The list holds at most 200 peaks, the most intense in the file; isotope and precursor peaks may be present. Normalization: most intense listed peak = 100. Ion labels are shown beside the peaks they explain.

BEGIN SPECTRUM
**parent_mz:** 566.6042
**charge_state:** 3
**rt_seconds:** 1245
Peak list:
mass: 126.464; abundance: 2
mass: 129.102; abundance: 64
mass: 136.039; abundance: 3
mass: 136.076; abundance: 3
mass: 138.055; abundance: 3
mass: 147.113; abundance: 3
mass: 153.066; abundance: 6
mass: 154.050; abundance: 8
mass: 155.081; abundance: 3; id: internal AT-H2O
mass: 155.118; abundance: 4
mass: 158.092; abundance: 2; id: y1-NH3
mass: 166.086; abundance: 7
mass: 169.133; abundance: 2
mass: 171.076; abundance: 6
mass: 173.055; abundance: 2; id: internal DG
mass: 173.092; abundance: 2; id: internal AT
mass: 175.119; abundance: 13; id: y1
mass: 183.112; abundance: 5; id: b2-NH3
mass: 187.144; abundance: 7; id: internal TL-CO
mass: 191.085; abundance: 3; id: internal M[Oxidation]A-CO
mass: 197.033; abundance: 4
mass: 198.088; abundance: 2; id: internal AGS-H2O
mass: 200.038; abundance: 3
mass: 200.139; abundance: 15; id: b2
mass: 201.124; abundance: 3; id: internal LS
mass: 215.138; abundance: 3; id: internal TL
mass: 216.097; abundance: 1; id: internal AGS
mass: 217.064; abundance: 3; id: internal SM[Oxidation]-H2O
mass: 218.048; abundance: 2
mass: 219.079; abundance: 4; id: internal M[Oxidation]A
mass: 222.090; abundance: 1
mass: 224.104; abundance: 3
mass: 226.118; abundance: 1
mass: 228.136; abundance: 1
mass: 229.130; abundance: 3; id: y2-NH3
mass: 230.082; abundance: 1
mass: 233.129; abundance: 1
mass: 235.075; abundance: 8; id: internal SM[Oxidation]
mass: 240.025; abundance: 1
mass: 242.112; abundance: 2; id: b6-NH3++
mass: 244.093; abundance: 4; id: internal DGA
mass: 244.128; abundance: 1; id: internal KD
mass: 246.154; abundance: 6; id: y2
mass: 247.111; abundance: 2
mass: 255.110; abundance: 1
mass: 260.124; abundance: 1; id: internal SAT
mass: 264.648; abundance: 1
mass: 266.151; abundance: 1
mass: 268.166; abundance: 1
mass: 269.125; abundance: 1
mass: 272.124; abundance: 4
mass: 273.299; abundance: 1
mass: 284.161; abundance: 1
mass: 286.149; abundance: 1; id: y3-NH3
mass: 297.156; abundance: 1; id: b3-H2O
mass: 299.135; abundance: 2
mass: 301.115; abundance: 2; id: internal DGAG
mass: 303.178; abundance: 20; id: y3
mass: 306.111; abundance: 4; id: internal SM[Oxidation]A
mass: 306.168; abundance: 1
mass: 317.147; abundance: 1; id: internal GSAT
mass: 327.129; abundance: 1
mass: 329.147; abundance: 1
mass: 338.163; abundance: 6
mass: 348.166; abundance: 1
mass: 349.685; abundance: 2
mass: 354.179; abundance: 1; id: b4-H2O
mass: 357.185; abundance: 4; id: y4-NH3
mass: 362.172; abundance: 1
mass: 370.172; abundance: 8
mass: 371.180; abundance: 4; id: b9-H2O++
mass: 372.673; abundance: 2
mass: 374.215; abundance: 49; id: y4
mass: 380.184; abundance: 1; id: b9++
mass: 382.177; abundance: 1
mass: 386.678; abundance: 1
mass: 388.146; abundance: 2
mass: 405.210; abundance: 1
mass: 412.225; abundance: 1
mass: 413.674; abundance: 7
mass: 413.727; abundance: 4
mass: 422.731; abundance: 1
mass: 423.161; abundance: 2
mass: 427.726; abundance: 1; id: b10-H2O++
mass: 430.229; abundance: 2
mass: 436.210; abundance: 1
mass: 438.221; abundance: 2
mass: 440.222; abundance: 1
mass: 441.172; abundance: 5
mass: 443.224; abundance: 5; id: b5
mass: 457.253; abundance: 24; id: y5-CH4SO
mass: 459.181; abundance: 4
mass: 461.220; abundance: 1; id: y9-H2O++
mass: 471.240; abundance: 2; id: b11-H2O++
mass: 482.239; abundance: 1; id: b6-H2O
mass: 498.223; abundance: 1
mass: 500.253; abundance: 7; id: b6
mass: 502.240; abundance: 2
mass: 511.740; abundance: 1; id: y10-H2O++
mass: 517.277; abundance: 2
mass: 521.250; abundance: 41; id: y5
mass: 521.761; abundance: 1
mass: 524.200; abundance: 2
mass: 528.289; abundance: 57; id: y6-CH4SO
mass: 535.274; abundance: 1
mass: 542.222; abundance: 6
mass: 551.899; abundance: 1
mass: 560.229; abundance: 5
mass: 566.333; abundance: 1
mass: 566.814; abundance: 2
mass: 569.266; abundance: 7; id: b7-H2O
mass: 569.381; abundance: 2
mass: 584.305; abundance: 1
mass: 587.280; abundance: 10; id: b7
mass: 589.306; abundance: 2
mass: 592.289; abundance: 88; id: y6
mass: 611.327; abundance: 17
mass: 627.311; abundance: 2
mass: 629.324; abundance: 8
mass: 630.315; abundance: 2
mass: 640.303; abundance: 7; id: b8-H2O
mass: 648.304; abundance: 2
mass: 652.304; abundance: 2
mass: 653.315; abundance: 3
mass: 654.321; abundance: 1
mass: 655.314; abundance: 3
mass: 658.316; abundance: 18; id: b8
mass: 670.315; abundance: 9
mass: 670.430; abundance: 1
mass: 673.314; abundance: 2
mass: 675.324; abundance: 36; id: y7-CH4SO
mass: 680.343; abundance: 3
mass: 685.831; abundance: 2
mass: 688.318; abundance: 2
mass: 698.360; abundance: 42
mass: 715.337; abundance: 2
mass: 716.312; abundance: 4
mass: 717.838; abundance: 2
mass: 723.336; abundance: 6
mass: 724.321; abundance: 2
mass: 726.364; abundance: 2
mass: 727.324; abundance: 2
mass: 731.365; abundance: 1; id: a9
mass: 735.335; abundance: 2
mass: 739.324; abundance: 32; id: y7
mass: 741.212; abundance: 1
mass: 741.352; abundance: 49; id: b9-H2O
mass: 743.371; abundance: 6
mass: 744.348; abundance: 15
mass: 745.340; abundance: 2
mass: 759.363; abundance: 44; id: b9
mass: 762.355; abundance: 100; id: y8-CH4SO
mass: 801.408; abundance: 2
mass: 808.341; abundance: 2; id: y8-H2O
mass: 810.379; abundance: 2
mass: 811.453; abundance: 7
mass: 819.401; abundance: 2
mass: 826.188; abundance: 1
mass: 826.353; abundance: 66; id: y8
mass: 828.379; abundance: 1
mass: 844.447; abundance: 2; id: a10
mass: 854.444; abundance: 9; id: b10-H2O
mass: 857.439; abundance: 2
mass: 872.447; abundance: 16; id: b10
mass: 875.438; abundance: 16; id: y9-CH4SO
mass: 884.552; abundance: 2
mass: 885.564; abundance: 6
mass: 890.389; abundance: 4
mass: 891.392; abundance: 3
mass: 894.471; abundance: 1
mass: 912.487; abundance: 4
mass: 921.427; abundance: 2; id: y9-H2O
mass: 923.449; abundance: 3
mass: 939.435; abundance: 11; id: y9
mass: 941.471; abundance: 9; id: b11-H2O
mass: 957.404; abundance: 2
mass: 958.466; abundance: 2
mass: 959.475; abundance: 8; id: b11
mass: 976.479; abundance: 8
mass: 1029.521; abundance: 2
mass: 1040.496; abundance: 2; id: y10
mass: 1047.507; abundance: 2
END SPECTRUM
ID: AKDGAGSATLSM[Oxidation]AM[Oxidation]AGAR, probability 99%
Modified residues: oxidation on M12 and oxidation on M14 | Chemical formula: C66H116N22O26S2 | Monoisotopic mass: 1696.7873 Da | Matched intensity: 67% | Backbone bonds with an ion: 14 of 17 | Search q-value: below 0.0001 | Protein: Malate dehydrogenase (SMACR_08400, A0A8S8ZBS2) | Location: 232-249 | Stretches of unproven order: A1-K2, D3-A5

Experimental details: The sample comes from Sordaria macrospora. Conditions of this sample: strain: R19027 (wild type); genotype: wild type; genome: PRJNA391581; material: mycelium; time: 7 days; medium: BMM liquid medium; method: trypsin digestion, pH 8. The proteins had been digested by trypsin.